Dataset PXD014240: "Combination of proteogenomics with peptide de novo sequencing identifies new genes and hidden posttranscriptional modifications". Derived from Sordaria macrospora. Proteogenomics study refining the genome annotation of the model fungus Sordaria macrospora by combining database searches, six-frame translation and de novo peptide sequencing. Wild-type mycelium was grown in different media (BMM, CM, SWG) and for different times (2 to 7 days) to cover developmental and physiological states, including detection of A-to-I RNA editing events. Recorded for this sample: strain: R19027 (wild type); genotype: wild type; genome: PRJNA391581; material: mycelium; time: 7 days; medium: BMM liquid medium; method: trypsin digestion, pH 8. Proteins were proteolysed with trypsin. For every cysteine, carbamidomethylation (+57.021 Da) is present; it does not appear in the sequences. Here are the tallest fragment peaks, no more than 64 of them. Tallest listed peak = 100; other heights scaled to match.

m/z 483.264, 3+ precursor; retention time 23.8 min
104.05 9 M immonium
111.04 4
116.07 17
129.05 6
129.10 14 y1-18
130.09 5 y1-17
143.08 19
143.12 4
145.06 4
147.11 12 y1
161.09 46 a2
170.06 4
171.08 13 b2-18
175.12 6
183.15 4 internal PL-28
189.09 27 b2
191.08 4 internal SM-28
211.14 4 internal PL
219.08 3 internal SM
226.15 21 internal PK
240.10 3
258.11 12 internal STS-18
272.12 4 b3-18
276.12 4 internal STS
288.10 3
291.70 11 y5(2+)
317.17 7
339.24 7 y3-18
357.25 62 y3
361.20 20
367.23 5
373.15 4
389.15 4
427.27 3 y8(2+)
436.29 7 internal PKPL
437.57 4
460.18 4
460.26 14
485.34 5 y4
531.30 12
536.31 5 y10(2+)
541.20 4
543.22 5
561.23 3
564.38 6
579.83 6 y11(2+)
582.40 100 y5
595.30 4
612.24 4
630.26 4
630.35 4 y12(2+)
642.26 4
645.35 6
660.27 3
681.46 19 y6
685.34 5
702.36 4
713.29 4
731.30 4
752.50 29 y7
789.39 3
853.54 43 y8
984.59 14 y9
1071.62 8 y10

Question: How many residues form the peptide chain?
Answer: Number of residues: 14.

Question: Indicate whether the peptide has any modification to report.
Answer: Modifications to report: none.

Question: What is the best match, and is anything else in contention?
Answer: TSTSSMTAVPKPLK (prob. 0.99)
Probably mixed in: WKGTADSGNAVWR, charge 3, m/z 483.24; its peaks: 175.12 -> y1, 361.20 -> y2, 460.26 -> y3, 531.30 -> y4, 645.35 -> y5, 789.39 -> y7